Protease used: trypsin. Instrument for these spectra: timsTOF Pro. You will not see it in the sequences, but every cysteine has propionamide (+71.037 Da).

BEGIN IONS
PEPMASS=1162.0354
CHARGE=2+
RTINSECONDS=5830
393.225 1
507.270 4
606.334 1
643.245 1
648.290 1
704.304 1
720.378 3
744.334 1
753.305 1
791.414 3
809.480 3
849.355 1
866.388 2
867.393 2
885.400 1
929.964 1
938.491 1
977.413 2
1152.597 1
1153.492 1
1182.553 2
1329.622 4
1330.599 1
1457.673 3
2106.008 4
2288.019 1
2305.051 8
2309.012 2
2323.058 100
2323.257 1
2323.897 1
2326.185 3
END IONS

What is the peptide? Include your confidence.
YGMNCLIQFEDFANVNAFR
Chance of being right: 99%

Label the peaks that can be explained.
{"393.23": "y3+ +AFR", "507.27": "y4+ +N", "606.33": "y5+ +V", "720.38": "y6+ +N", "791.41": "y7+ +A", "938.49": "y8+ +F", "1182.55": "y10+ +ED", "1329.62": "y11+ +F", "1457.67": "y12+ +Q", "753.31": "b6+", "866.39": "b7+ +I", "849.36": "b7-NH3+", "977.41": "b8-NH3+", "2323.06": "precursor+"}

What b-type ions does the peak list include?
b6 and b7.